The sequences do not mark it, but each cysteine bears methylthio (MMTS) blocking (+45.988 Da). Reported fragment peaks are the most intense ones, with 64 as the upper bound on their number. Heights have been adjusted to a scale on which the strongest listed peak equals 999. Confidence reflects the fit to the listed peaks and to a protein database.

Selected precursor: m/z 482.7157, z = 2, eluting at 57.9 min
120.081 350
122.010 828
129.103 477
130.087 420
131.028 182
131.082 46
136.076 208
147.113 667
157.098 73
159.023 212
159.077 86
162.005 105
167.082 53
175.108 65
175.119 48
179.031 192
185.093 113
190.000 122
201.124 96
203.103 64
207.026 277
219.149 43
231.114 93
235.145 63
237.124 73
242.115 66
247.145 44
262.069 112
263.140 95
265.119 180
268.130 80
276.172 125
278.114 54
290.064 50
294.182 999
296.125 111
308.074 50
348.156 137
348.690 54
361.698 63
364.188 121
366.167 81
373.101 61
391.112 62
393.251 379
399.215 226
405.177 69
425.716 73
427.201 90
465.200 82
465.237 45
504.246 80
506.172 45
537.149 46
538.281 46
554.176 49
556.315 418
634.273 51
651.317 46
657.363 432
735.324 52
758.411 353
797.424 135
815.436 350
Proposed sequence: CGTTYVFK (prob. 0.99)
Mods: only the fixed ones
Molecular formula: C43H65N9O12S2
Error: -2.7 ppm
Share of listed intensity explained: 79%
From protein: Ubiquitin-ribosomal protein eS31z fusion protein (RPS27AA, P59271)
Organism: Arabidopsis thaliana
Residues the ladder does not order: none
What each peak is: 294.182 (y_2); 122.010 (a_1); 147.113 (y_1); 129.103 (y_1-18); 657.363 (y_5); 130.087 (y_1-17); 556.315 (y_4); 393.251 (y_3); 758.411 (y_6); 815.436 (y_7); 120.081 (Imm-F); 207.026 (b_2); 399.215 (y_7-18(2+)); 136.076 (Imm-Y); 179.031 (a_2); 265.119 (int TY); 348.156 (int TTY-18); 797.424 (y_7-18); 276.172 (y_2-18); 364.188 (int TYV); 185.093 (int TT-18); 263.140 (int YV); 159.077 (int GT); 366.167 (int TTY); 237.124 (int TY-28); 175.108 (int TT-28); 203.103 (int TT); 235.145 (int YV-28); 391.112 (b_4-18); 290.064 (b_3-18); 308.074 (b_3); 554.176 (b_5-18); 131.082 (int GT-28); 465.237 (int TTYV); 247.145 (int VF); 219.149 (int VF-28)

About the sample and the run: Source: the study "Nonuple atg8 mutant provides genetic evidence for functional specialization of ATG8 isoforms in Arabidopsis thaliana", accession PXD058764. The sample comes from Arabidopsis thaliana. Experimental condition: strain: Col-0; material: seedlings, 7-day-old; extract: streptavidin pull-down of biotinylated proteins, on-bead trypsin digest. Protein digestion was performed with trypsin. Peptides were fragmented with HCD and the spectra were recorded on Orbitrap Exploris 480.